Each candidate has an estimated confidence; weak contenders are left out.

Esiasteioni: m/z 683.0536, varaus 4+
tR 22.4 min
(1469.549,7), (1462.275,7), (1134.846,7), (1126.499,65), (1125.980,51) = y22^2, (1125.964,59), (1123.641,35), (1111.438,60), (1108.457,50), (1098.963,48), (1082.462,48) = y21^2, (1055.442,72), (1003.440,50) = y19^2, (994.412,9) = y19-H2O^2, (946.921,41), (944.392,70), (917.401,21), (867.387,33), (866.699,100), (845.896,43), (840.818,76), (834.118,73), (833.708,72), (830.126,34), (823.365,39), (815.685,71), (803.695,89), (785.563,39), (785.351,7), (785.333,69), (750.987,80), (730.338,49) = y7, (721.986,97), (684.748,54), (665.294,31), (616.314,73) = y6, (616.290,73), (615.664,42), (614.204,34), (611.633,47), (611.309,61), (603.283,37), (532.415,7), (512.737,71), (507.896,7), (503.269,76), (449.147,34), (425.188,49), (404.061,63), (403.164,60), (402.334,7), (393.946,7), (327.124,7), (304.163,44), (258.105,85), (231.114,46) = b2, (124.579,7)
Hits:
- MVFTSSADGGSYIC(+57.02)TGTLLNNGNSPK plus a calcium ion in place of two protons (+37.947 Da), site not determined (confidence 0.40)
Observed mass: 2728.185 Da

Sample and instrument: Protease used: trypsin. For these measurements the instrument was timsTOF Pro.